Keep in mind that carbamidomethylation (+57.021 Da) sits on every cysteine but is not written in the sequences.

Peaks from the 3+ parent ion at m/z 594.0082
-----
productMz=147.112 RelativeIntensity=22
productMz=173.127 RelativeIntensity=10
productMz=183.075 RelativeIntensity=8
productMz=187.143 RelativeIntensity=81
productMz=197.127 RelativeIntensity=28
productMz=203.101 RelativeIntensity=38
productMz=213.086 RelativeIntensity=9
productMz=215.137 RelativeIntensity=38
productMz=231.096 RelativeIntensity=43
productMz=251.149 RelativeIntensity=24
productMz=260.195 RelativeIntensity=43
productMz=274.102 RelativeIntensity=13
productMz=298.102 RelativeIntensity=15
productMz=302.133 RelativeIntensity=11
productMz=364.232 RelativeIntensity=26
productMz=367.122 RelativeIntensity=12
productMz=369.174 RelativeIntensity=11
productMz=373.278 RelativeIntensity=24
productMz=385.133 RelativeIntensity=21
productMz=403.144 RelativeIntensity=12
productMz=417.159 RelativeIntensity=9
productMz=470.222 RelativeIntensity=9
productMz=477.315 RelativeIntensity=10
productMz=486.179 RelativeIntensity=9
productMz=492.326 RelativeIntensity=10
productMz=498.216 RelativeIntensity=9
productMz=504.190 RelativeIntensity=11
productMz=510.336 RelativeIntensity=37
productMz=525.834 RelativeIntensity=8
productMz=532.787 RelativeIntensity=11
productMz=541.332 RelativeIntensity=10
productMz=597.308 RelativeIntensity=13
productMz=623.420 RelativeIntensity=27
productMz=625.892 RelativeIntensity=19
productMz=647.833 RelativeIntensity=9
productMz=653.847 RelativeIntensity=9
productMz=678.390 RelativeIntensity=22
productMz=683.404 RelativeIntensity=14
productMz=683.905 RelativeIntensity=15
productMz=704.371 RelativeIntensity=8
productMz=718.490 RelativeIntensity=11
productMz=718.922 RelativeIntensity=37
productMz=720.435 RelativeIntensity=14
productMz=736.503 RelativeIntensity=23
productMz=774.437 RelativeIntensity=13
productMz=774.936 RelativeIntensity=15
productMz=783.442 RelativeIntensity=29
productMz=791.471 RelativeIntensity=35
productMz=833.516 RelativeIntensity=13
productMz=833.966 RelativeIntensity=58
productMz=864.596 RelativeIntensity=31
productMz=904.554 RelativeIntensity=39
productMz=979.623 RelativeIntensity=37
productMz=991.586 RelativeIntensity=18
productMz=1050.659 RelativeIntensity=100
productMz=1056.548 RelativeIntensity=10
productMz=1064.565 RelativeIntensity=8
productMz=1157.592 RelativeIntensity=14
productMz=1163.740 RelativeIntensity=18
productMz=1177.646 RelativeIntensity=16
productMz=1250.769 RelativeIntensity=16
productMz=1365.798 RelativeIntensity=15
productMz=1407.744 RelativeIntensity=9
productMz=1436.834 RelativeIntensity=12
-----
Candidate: ITEADSIADKILHLLK (confidence 0.99)
Calculated mass: 1779.0142 Da | Error: -6.4 ppm | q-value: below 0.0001 | Protein match: ATP-dependent DNA helicase RecQ (Fjoh_0137, A5FNN6)
Fragment matches:
mz,ion
147.11,y1
260.20,y2
373.28,y3
187.14,y3^2+
510.34,y4
623.42,y5
736.50,y6
864.60,y7
979.62,y8
1050.66,y9
525.83,y9^2+
1163.74,y10
1250.77,y11
625.89,y11^2+
1365.80,y12
683.40,y12^2+
1436.83,y13
718.92,y13^2+
783.44,y14^2+
833.97,y15^2+
215.14,b2
1157.59,b11
1407.74,b13
704.37,b13^2+
492.33,y4-H2O
774.44,y14-H2O^2+
774.94,y14-NH3^2+
197.13,b2-H2O
203.10,int TE-CO
213.09,int TE-H2O
231.10,int TE
251.15,int LH
274.10,int ADS
302.13,int TEA
364.23,int ILH
403.14,int EADS
417.16,int TEAD
477.32,int ILHL
683.91,y12^2+ iso1

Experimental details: Taxon: Flavobacterium johnsoniae UW101. The proteins had been digested by trypsin. Measurements were performed with Orbitrap Fusion Lumos as the instrument.